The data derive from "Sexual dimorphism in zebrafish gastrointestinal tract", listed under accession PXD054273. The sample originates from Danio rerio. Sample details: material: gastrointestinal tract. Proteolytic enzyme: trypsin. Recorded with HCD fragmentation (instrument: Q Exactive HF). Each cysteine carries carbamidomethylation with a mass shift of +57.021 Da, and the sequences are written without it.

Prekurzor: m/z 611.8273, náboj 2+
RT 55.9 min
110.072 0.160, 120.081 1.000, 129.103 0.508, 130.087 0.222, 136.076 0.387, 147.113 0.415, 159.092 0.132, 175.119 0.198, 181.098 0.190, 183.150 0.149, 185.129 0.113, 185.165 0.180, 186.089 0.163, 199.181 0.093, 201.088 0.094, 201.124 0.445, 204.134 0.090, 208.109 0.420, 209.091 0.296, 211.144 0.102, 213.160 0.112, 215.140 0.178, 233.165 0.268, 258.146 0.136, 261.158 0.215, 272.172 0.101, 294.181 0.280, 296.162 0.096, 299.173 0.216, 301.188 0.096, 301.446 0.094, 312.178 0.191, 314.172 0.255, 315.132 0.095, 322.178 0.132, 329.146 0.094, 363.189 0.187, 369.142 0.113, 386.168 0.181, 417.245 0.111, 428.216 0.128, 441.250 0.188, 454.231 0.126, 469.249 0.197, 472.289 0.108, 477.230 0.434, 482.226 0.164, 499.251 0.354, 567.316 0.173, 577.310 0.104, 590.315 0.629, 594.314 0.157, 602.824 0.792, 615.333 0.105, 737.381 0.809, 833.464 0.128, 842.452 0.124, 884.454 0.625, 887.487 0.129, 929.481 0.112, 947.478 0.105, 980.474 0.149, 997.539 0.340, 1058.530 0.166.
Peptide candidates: {"QPIFFINSEK": 0.99}
Mass error: +0.6 ppm; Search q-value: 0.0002; From protein: Platelet-activating factor acetylhydrolase (pla2g7, Q5RHM0); Position in protein: 327-336; Organism: Danio rerio; Residues the ladder does not order: Q1-P2, S8-E9
Interpreted peaks:
- immonium F, 120.08
- y(6), 737.38
- precursor-H2O 2+, 602.82
- y(5), 590.32
- y(7), 884.45
- y(1)-H2O, 129.10
- y(4), 477.23
- b(2)-H2O, 208.11
- y(1), 147.11
- y(8), 997.54
- b(2)-NH3, 209.09
- int IF-CO, 233.17
- y(1)-NH3, 130.09
- int IF, 261.16
- b(4)-NH3, 469.25
- y(3), 363.19
- b(9)-H2O, 1058.53
- int PI-CO, 183.15
- y(2)-H2O, 258.15
- b(3)-NH3, 322.18
- b(7)-H2O, 842.45
- b(8)-H2O, 929.48
- b(5)-H2O, 615.33
- int PI, 211.14